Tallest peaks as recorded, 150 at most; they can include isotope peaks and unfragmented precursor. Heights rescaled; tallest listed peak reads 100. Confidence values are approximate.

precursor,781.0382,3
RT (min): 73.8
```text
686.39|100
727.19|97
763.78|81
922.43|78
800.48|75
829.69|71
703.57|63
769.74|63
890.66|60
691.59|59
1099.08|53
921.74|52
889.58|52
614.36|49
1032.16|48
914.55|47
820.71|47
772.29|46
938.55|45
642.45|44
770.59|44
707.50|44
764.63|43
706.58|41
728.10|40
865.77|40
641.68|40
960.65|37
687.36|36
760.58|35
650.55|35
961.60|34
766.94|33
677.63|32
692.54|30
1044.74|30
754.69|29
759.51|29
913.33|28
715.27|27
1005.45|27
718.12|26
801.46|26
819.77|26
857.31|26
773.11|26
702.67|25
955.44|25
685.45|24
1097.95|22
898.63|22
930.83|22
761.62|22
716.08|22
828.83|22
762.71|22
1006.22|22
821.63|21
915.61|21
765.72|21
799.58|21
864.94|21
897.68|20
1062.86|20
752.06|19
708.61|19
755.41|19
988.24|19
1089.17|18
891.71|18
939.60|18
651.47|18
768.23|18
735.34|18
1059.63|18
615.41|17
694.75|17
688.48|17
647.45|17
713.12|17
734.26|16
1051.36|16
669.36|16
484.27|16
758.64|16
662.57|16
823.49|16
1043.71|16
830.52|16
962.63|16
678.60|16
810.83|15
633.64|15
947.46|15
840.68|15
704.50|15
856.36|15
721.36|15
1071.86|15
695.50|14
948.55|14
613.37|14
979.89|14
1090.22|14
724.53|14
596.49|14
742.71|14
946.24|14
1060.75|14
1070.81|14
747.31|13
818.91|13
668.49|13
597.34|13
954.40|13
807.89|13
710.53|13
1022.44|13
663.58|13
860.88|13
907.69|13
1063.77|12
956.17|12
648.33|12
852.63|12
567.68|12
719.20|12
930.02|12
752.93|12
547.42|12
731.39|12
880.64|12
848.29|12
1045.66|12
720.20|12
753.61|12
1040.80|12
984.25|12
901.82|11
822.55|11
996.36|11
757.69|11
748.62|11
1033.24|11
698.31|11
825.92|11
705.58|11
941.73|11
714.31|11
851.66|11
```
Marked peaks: 547.42 (y5), 889.58 (y8), 960.65 (y9), 1059.63 (y10), 1032.16 (y18^2), 641.68 (b10^2), 691.59 (b11^2), 727.19 (b12^2), 1060.75 (y10 13C)
Leading candidate: MM(ox)EQQDKFEVVAINDLTDAK (0.55) or M(ox)MEQQDKFEVVAINDLTDAK (0.35)
Precursor neutral mass: 2340.093 Da

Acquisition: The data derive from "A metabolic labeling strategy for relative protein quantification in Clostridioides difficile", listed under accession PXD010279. The sample comes from Clostridioides difficile 630. Peptides were generated by digestion with trypsin. Peptides were fragmented with CID and the spectra were recorded on LTQ Orbitrap Velos. Expect fragment mass errors of up to 0.5 m/z.